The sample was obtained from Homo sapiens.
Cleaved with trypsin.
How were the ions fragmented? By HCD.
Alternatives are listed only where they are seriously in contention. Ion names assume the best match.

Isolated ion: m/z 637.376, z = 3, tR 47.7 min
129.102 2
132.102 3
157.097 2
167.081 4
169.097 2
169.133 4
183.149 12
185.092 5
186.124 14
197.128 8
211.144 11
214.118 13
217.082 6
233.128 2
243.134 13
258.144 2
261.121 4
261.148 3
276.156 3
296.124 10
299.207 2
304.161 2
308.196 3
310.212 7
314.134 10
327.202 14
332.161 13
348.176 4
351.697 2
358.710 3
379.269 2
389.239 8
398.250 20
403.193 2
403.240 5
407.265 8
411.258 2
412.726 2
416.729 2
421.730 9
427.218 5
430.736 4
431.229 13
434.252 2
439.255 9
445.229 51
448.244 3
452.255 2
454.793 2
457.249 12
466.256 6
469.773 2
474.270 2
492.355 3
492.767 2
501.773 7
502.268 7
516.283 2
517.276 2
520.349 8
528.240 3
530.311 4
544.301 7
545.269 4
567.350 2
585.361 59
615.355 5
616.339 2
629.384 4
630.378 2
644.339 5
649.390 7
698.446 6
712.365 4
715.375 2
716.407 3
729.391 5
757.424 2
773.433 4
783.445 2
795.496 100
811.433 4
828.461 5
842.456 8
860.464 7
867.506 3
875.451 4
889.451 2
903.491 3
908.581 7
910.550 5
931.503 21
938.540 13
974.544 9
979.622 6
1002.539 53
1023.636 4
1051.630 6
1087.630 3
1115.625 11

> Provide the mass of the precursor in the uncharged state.
1909.106 Da [(m/z − 1.00728) × 3].

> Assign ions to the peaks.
{"276.156": "y2", "389.239": "y3", "585.361": "y5", "698.446": "y6", "795.496": "y7", "398.250": "y7^2", "908.581": "y8", "454.793": "y8^2", "979.622": "y9", "530.311": "b4", "629.384": "b5", "716.407": "b6", "358.710": "b6^2", "773.433": "b7", "860.464": "b8", "430.736": "b8^2", "931.503": "b9", "466.256": "b9^2", "1002.539": "b10", "501.773": "b10^2", "1115.625": "b11", "129.102": "y1-H2O", "258.144": "y2-H2O", "567.350": "y5-H2O", "842.456": "b8-H2O", "421.730": "b8-H2O^2", "867.506": "b9-CH4SO", "457.249": "b9-H2O^2", "938.540": "b10-CH4SO", "492.767": "b10-H2O^2", "1051.630": "b11-CH4SO", "974.544": "a10", "1087.630": "a11", "169.133": "int PV-CO", "183.149": "int LP-CO", "197.128": "int PV", "211.144": "int LP", "243.134": "int LE", "308.196": "int PLP", "310.212": "int LPV", "407.265": "int PLPV", "439.255": "int PVLE", "520.349": "int PLPVL", "649.390": "int PLPVLE"}

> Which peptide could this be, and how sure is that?
IRLM(ox)VSGSAALPLPVLEK
Confidence: 0.99
Other candidates: -

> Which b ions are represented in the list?
b4, b5, b6, b7, b8, b9, b10 and b11.

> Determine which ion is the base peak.
The peak at m/z 795.496 belongs to y7, i.e. the last 7 residues (PLPVLEK), charge 1+.